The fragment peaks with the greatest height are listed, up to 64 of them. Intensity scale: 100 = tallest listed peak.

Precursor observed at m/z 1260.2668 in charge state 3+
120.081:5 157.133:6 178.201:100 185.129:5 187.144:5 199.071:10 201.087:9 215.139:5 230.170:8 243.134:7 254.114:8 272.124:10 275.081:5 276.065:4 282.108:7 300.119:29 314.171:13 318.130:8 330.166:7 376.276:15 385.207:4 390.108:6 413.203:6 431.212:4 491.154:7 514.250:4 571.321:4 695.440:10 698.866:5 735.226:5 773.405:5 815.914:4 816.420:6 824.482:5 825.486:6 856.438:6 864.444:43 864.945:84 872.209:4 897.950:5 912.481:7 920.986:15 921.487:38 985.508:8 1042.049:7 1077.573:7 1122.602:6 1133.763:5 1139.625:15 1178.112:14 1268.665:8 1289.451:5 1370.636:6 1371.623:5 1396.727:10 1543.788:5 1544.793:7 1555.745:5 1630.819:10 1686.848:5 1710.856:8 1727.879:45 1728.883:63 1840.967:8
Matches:
  DTTLDC[Carbamidomethyl]NTDEFIAEALELPSFQESVEEYRK[TMT6plex] [99%]
Chemical formula: C161[13C]4H253N38[15N]O60S
Monoisotopic mass: 3777.7770 Da
Mass error: +0.4 ppm
Bond coverage: 15 of 29
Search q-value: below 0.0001
Source protein: Zinc phosphodiesterase ELAC protein 2 (Elac2, Q80Y81)
Observed mass: 3777.779 Da
Assigned peaks:
* 864.945 = y12^2+ iso1
* 1728.883 = y12 iso1
* 1727.879 = y12
* 864.444 = y12^2+
* 300.119 = b3-H2O
* 1139.625 = y7
* 376.276 = y1
* 920.986 = y13^2+
* 314.171 = int IAE
* 695.440 = y3
* 1396.727 = y9
* 1630.819 = y11
* 272.124 = int AEA
* 199.071 = b2-H2O
* 1710.856 = y12-NH3
* 1840.967 = y13
* 318.130 = b3
* 1268.665 = y8
* 230.170 = whole tag
* 254.114 = int AEA-H2O
* 985.508 = y14^2+
* 1544.793 = y10 iso1
* 330.166 = int TLD
* 491.154 = int DC[Carbamidomethyl]NT
* 1042.049 = y15^2+
* 1077.573 = y16^2+
* 413.203 = b4-H2O
* 1122.602 = y7-NH3
* 816.420 = y11^2+ iso1
* 390.108 = int DC[Carbamidomethyl]N
* 698.866 = y9^2+
* 120.081 = imm. F
* 1543.788 = y10
* 824.482 = y4
* 431.212 = b4
* 385.207 = int IAEA
* 815.914 = y11^2+

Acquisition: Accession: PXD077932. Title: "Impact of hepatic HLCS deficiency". Origin (species): Mus musculus. Sample details: run type: fraction series; material: liver; genotype: Hlcs floxed; time: 24 h fasted; tmt mix: eGFP-injected control and iCre-injected Hlcs liver knockout; fraction: 20. Enzymatic digestion was performed using trypsin. Instrument and fragmentation method: Orbitrap Fusion Lumos, HCD.